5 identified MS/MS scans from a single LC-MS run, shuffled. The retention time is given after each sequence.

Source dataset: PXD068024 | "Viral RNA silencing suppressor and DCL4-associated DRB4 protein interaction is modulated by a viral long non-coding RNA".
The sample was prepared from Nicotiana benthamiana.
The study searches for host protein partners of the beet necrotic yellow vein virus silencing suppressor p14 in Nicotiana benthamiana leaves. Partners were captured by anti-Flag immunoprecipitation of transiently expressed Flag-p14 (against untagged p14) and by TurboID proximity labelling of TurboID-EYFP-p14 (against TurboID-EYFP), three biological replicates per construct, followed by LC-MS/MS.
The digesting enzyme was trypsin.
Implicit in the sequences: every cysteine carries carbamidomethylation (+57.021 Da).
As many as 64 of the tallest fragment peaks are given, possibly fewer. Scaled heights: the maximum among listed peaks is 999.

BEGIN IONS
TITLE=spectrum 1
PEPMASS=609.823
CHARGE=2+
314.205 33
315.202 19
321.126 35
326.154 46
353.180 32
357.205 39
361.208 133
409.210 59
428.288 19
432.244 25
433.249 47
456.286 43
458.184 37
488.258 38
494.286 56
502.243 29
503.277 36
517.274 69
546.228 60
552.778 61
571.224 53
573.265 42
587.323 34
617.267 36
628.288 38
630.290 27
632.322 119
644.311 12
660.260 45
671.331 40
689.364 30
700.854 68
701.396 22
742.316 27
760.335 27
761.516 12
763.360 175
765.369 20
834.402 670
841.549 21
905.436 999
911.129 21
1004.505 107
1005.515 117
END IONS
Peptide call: TLVAAMEAADVK
Confidence: 0.99
Fragment assignments: b3 314.205, y3 361.208, a5 428.288, y4 432.244, b5 456.286, y5 503.277, b6 587.323, y6 632.322, y7 763.360, y8 834.402, y9 905.436, y10 1004.505, y10 13C 1005.515
RT: 24.9 min

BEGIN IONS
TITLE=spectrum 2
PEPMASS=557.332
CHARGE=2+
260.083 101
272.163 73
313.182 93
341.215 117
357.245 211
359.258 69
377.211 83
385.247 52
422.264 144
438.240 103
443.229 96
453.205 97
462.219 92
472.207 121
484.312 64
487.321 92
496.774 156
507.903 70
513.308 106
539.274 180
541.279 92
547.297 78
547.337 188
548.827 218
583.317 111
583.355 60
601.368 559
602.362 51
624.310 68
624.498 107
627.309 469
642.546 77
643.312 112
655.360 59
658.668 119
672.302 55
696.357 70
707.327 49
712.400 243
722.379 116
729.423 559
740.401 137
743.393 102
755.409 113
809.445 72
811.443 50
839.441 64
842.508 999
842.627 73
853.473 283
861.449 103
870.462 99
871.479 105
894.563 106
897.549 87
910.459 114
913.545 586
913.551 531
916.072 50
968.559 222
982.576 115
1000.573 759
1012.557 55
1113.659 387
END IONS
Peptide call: LSALQNQVIK
Confidence: 0.99
Fragment assignments: b3 272.163, b4 385.247, y4 487.321, b5 513.308, precursor-NH3++ 548.827, y5 601.368, y6-NH3 712.400, y6 729.423, b7 755.409, y7 842.508, y8 913.545, y9-H2O 982.576, y9 1000.573, precursor 1113.659
RT: 18.2 min

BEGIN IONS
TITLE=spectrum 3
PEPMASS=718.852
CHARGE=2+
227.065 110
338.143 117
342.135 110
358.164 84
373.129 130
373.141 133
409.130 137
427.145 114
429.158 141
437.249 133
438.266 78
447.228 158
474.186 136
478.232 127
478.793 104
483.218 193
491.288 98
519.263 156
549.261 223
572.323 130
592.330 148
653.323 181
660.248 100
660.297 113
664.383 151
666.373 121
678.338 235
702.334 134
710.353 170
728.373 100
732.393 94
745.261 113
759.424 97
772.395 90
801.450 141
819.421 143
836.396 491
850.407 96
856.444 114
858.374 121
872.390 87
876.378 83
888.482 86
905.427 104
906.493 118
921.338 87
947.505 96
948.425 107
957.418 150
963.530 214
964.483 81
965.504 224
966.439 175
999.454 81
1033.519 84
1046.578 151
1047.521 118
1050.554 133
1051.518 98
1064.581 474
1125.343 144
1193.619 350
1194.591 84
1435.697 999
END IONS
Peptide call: NEETGEINIVYR
Confidence: 0.99
Fragment assignments: b2-NH3 227.065, b3 373.141, y3 437.249, b4 474.186, y11-NH3++ 653.323, b6 660.248, y5 664.383, precursor-NH3++ 710.353, y7-H2O 888.482, y7 906.493, y8 963.530, y9-H2O 1046.578, y9 1064.581, y10 1193.619
RT: 21.3 min

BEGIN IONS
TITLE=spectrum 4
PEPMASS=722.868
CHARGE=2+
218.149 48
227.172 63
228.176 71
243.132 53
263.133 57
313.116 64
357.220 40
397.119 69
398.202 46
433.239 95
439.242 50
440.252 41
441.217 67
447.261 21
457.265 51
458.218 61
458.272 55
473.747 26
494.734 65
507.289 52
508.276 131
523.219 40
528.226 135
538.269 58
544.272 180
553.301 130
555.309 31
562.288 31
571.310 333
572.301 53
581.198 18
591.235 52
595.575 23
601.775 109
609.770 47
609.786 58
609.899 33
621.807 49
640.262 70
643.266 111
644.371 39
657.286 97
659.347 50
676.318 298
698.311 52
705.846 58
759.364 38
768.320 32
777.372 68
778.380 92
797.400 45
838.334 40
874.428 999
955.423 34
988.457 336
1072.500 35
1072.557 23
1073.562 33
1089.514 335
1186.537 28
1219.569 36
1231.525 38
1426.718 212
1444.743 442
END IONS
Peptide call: LLETNPTNESQAK
Confidence: 0.99
Fragment assignments: y2 218.149, b2 227.172, int LE 243.132, y4 433.239, b4 457.265, y9++ 494.734, y5-H2O 544.272, b5-H2O 553.301, y5 562.288, b5 571.310, y11++ 609.786, int PTNESQ 657.286, y6 676.318, y7-H2O 759.364, y7 777.372, y8 874.428, y9 988.457, y10-NH3 1072.500, y10 1089.514
RT: 10.8 min

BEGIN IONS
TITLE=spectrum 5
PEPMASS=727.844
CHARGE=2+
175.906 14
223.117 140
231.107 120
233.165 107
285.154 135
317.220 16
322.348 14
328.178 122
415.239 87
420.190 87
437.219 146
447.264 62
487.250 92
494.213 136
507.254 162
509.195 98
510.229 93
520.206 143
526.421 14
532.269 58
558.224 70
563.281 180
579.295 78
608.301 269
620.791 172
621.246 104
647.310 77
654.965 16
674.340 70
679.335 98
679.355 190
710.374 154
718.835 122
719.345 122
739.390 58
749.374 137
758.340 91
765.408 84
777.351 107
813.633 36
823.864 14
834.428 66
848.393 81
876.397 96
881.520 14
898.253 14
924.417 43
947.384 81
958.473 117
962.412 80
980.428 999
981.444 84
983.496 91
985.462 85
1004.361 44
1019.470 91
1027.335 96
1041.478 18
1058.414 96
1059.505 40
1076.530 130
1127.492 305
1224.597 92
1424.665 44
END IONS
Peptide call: DVLFGDEATASSSR
Confidence: 0.99
Fragment assignments: y5 507.254, b5 532.269, y6 608.301, y12++ 620.791, b6 647.310, y7 679.335, precursor-H2O++ 718.835, b7-H2O 758.340, y10-H2O 962.412, y10 980.428, b10 1019.470, y11 1127.492
RT: 21.1 min